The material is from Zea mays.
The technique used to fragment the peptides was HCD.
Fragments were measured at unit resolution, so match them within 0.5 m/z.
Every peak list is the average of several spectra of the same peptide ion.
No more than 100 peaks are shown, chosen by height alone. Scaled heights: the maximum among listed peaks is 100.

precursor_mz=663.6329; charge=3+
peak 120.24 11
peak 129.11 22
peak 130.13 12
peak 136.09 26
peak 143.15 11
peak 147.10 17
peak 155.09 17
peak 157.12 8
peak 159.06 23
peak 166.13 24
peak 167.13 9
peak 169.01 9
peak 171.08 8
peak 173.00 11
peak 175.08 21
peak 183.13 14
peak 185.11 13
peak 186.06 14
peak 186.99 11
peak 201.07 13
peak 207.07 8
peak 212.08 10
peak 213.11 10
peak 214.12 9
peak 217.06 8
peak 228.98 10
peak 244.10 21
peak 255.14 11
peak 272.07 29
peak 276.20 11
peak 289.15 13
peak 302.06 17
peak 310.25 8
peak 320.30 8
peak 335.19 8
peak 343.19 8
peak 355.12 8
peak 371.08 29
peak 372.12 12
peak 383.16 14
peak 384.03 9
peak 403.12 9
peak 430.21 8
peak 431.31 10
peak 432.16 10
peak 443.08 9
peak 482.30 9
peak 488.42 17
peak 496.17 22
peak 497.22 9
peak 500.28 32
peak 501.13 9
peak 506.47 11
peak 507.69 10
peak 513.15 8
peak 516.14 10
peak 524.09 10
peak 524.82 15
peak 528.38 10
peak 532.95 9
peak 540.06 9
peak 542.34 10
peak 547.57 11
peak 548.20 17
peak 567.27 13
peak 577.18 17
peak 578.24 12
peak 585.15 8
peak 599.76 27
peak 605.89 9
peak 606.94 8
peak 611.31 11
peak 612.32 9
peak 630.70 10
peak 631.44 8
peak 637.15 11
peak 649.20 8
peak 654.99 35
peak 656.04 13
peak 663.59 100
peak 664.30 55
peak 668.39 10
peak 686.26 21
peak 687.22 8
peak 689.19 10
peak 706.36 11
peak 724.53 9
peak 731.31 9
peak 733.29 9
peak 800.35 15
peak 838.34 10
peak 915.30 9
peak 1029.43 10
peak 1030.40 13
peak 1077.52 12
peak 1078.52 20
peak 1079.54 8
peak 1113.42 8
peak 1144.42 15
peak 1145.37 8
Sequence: KM(ox)PGM(ox)PGLDN(deam)DNWEVPR (98%)
Chemical formula: C84H129N23O29S2; Calculated mass: 1987.8768 Da; Explained intensity: 20%; Bonds covered: 11 of 16; Residues whose order the peaks leave open: K1-G4, P6-G7, L8-D9
Peak annotations:
y1 175.08
y2 272.07
y3 371.08
y4 500.28
y5 686.26
y6 800.35
y7 915.30
y8 1030.40
y8++ 516.14
b4 430.21
b5 577.18
b5++ 289.15
b7 731.31
b3-H2O 355.12
W immonium 159.06
y4 isotope 501.13
y5 isotope 687.22